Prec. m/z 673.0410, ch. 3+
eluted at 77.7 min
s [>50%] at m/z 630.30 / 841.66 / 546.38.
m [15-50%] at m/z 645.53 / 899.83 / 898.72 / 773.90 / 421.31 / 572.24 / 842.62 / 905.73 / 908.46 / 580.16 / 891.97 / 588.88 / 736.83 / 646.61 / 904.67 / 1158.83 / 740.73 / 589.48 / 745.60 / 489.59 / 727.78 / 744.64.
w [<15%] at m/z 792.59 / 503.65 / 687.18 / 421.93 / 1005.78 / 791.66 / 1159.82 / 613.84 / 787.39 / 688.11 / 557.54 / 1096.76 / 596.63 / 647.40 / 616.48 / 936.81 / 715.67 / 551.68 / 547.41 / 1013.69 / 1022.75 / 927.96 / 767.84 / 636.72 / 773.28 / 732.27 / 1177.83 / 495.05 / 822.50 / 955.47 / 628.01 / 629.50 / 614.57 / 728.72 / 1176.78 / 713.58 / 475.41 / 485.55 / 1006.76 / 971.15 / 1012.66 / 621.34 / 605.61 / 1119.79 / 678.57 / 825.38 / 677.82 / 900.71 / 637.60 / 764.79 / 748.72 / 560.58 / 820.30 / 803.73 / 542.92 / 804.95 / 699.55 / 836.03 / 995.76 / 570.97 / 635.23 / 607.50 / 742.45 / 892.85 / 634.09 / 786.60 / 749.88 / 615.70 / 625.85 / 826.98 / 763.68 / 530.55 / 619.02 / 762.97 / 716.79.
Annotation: y4 at 475.41, y5 +A at 546.38, y6 +V at 645.53, y7 +V at 744.64, y8 +P at 841.66, y8++ at 421.31, y9 +G at 898.72, y10 +N at 1012.66, y11++ +T at 557.54, y15++ at 748.72, b7 at 791.66, b8 +L at 904.67, b9 +T at 1005.78, b9++ at 503.65, b10 +N at 1119.79, b10++ at 560.58, b11 +G at 1176.78, b11++ at 588.88, b13++ +PV at 687.18, b14++ +V at 736.83, b16++ +AQ at 836.03, b11-H2O at 1158.83, y5 isotope at 547.41, y6 isotope at 646.61, y8 isotope at 842.62, b9 isotope at 1006.76, b11-H2O isotope at 1159.82
Putative peptide: TTYRVGLLTNGPVVAQEAK
Probability correct: 0.99
Modified residues: none
Mass error: +0.4 ppm
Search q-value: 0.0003
Residues the ladder does not order: T1-R4, V5-L7, E17-K19

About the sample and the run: Sample species: Haloferax volcanii. Sample details: material: cytoplasmic extract, nickel affinity eluate; extract: His6-tag co-affinity isolation, tryptic digest. Digestion protease: trypsin. The mass spectrometer used was LTQ Orbitrap Velos, with CID as the fragmentation method. Fragment m/z values are accurate only to about 0.5.